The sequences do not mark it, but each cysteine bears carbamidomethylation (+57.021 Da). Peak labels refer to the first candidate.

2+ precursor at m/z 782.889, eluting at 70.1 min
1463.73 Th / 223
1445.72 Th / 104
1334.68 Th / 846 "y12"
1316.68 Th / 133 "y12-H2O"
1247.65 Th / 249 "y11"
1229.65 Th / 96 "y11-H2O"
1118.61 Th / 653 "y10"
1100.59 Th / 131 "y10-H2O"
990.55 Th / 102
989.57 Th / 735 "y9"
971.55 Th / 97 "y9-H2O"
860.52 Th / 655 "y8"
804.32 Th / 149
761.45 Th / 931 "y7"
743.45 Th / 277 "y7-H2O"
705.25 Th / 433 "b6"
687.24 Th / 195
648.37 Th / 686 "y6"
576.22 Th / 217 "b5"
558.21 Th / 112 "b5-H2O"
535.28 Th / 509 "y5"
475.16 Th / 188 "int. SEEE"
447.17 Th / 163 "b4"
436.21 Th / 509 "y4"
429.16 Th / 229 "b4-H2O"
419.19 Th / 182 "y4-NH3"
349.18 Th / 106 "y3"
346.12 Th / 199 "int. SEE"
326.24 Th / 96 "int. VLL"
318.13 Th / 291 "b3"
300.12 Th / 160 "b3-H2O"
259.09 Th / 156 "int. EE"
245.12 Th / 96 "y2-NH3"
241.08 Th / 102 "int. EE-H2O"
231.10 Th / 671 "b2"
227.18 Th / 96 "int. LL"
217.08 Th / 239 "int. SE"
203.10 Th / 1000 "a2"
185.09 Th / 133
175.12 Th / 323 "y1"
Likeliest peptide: SE(+14.02)SEEEVLLVSSSR
Est. probability: 0.85
Modifications: methylation on E2 | Chemical formula: C64H109N17O28 | Share of listed intensity explained: 93% | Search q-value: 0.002 | Observed mass: 1563.763 Da | Order taken from the database: S1-E2

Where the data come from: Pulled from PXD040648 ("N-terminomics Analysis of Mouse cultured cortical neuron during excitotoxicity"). Sample organism: Mus musculus. Experimental condition: strain: C57BL/6; material: primary cortical neurons (embryonic, 7 days in vitro); medium: neurobasal medium with B27; extract: N-terminal peptide enrichment (TAILS); fraction: fraction 1. Peptides were generated by digestion with trypsin. Spectra were acquired by HCD fragmentation; the instrument was LTQ Orbitrap.